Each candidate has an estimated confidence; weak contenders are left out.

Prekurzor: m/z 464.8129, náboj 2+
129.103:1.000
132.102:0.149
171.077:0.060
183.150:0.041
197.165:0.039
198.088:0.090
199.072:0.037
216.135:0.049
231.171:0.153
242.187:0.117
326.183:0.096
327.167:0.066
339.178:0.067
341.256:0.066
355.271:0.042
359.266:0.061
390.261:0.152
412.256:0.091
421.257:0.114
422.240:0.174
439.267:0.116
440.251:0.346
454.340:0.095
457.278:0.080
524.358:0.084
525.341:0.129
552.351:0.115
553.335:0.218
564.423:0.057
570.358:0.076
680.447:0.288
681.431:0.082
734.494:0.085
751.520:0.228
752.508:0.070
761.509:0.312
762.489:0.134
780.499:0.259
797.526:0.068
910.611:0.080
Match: QSKILKVI, very high, 99%
Monoisotopic mass: 927.6117 Da
Intensity explained: 51%
Backbone bonds with an ion: 4 of 7
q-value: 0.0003
Measured neutral mass: 927.611 Da
Ion assignments: 132.102 [y1], 198.088 [b2-H2O], 199.072 [b2-NH3], 216.135 [internal SK], 231.171 [y2], 242.187 [internal KI], 326.183 [b3-H2O], 327.167 [b3-NH3], 341.256 [y3-H2O], 355.271 [internal KIL], 359.266 [y3], 390.261 [b7-H2O++], 439.267 [b4-H2O], 440.251 [b4-NH3], 454.340 [y4-H2O], 457.278 [b4], 552.351 [b5-H2O], 553.335 [b5-NH3], 570.358 [b5], 680.447 [b6-H2O], 681.431 [b6-NH3], 780.499 [b7-NH3], 797.526 [b7]

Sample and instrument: Sample source (organism): Homo sapiens. Prep note: protease digestion skipped. The instrument used was orbitrap.